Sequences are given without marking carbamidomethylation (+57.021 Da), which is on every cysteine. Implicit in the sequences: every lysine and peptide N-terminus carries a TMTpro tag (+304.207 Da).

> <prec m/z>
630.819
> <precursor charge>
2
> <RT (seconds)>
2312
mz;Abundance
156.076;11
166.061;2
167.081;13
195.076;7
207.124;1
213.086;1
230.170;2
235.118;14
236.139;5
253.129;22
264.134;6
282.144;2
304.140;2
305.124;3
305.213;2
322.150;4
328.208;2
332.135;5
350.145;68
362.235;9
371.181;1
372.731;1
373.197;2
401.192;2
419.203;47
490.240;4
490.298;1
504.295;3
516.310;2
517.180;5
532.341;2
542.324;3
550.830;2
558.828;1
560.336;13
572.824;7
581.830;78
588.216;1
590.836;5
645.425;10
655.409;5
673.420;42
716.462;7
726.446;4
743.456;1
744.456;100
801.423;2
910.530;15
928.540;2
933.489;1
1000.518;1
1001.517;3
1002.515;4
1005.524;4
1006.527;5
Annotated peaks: y1 156.076, y2 253.129, y4 517.180, y5 588.216, b1 362.235, b3 560.336, b4 673.420, b5 744.456, y2-H2O 235.118, y3-H3PO4 322.150, y4-H3PO4 419.203, y5-H3PO4 490.240, y8-H3PO4 801.423, b3-H2O 542.324, b4-H2O 655.409, b5-H2O 726.446, b7-H3PO4 910.530, a3 532.341, a4 645.425, a5 716.462, precursor-H3PO4++ 581.830, tag ion 305.213
Best match: GPTLAPS(ph)PH
Confidence: 0.99
Theoretical neutral mass: 1259.6236 Da; Share of listed intensity explained: 70%; Cleavages seen: 6 of 8; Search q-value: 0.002; Species: Homo sapiens

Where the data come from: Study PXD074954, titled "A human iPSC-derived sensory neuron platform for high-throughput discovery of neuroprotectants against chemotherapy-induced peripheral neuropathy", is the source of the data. Source species: Homo sapiens. Sample details: run type: fraction series; extract: Fe-NTA phosphopeptide enrichment; fraction: 14. Cleavage enzyme: trypsin. Mass spectrometer: Orbitrap Ascend. Fragmentation method: HCD.